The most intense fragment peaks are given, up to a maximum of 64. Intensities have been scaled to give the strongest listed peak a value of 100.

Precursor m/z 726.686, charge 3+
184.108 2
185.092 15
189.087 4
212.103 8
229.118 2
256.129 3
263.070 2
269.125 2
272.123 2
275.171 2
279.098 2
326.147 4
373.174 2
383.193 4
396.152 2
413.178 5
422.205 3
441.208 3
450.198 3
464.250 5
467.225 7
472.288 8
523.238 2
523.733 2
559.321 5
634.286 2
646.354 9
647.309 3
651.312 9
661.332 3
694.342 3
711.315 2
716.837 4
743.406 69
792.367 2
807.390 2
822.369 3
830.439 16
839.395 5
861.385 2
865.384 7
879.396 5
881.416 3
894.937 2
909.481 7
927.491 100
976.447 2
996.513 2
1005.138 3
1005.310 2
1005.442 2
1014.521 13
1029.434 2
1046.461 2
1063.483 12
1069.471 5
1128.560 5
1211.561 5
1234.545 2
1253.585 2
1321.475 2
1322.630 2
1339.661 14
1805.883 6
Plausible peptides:
* TSPSPTGPNPNNSPSPSSPISR	0.99
Molecular formula: C90H144N28O35 | Cleavages seen: 11 of 21 | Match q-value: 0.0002 | Measured neutral mass: 2177.036 Da | Order taken from the database: T1-S2, P3-S4, P5-N9, P10-N11, P19-R22
Peak identities: internal-PN-CO = 184.108 | internal-SP = 185.092 | b2 = 189.087 | internal-PN = 212.103 | internal-PTG = 256.129 | internal-GPN = 269.125 | internal-SPS = 272.123 | internal-NPN = 326.147 | b4 = 373.174 | internal-PSPT = 383.193 | internal-PNNS = 413.178 | y9²⁺ = 464.250 | internal-PTGPN = 467.225 | y4 = 472.288 | y5 = 559.321 | y6 = 646.354 | y13-H2O²⁺ = 661.332 | y7 = 743.406 | b9-NH3 = 822.369 | y8 = 830.439 | b9 = 839.395 | y18-NH3²⁺ = 894.937 | y9-H2O = 909.481 | y9 = 927.491 | y10-H2O = 996.513 | y10 = 1014.521 | y11 = 1128.560 | b13-NH3 = 1234.545 | y13-NH3 = 1322.630 | y13 = 1339.661 | y18 = 1805.883

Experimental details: This one is from Saccharomyces cerevisiae. Experimental condition: material: affinity pull-down eluate. Peptides were produced with trypsin as the protease. The experiment used Orbitrap Fusion Lumos as its mass spectrometer. The software merged each recognised isotope cluster into one peak at charge 1.